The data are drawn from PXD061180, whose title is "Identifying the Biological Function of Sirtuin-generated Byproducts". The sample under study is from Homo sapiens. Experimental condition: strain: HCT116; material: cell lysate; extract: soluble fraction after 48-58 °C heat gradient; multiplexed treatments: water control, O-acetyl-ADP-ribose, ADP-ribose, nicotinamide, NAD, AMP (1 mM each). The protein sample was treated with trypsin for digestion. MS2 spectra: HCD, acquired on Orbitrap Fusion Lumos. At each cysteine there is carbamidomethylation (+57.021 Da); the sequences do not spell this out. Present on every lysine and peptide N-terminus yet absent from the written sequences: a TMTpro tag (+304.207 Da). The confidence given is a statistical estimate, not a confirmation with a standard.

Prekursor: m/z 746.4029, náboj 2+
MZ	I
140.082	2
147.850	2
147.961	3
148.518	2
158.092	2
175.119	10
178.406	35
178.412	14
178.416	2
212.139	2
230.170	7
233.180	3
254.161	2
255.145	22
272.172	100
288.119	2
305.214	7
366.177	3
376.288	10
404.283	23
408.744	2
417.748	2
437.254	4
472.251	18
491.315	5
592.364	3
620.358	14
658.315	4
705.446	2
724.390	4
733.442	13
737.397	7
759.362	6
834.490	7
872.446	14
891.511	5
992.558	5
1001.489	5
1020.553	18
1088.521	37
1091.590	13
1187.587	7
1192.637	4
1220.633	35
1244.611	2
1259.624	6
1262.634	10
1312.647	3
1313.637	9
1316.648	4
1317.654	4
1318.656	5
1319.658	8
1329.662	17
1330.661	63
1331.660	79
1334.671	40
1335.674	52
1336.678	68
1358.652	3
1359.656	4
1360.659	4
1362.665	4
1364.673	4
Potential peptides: {"VSELTGEAEPR": 0.99}
Theoretical neutral mass: 1490.7901 Da | Precursor error: +0.8 ppm | Explained intensity: 45% | Protein match: Nuclear transcription factor Y subunit gamma (NFYC, Q13952)
Labelled peaks:
158.092 → y_1-NH3+
175.119 → y_1+
254.161 → y_2-H2O+
255.145 → y_2-NH3+
272.172 → y_2+
288.119 → internal-TGE
305.214 → tag ion
376.288 → a_1+
404.283 → b_1+
472.251 → y_4+
491.315 → b_2+
592.364 → a_3+
620.358 → b_3+
658.315 → y_6+
705.446 → a_4+
733.442 → b_4+
737.397 → precursor-H2O++
759.362 → y_7+
834.490 → b_5+
872.446 → y_8+
891.511 → b_6+
992.558 → a_7+
1001.489 → y_9+
1020.553 → b_7+
1088.521 → y_10+
1091.590 → b_8+
1192.637 → a_9+
1220.633 → b_9+